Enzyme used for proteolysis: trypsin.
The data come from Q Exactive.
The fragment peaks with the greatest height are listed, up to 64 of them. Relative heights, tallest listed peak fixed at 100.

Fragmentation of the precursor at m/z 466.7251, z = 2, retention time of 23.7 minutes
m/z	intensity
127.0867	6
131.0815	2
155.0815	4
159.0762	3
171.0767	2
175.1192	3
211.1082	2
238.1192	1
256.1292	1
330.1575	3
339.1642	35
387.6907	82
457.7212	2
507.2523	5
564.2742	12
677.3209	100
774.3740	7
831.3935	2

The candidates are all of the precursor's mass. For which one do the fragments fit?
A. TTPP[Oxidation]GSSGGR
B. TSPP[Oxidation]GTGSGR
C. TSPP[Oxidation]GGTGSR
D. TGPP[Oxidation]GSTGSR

D
Looking at matched b and y ions, we get 2 for A, 2 for B, 2 for C and 10 for D.

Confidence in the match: 0.90
Peaks accounted for: 127.0867: int. GP-CO, 131.0815: a2+, 155.0815: int. GP, 159.0762: b2+, 171.0767: int. P[Oxidation]G, 175.1192: y1+, 211.1082: int. PP[Oxidation], 238.1192: b3-H2O+, 256.1292: b3+, 330.1575: y7-H2O++, 339.1642: y7++, 387.6907: y8++, 457.7212: precursor-H2O++, 507.2523: y5+, 564.2742: y6+, 677.3209: y7+, 774.3740: y8+, 831.3935: y9+